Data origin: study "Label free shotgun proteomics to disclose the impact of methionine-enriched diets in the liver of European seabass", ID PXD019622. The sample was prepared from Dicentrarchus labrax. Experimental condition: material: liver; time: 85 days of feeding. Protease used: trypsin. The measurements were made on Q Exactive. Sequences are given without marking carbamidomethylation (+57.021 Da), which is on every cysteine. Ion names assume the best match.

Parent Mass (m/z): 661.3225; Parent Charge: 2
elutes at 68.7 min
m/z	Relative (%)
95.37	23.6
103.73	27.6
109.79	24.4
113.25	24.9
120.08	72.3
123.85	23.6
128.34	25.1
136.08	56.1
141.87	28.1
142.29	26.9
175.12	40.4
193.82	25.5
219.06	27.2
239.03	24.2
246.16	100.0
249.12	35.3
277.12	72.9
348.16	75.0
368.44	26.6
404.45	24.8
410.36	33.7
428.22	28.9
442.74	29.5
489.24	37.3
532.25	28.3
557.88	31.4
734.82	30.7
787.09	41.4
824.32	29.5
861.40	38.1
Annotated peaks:
immonium F 120.08
y1 175.12
y2 246.16
a2 249.12
b2 277.12
b3 348.16
y4 489.24
y7 861.40
First choice: FEAIEKDQDAR
Certainty: 99%
Mods: none | Formula: C56H88N16O21 | Error: -0.4 ppm | Bonds covered: 6 of 10 | Neutral mass: 1320.630 Da | Stretches of unproven order: F1-E2, E5-D7, Q8-D9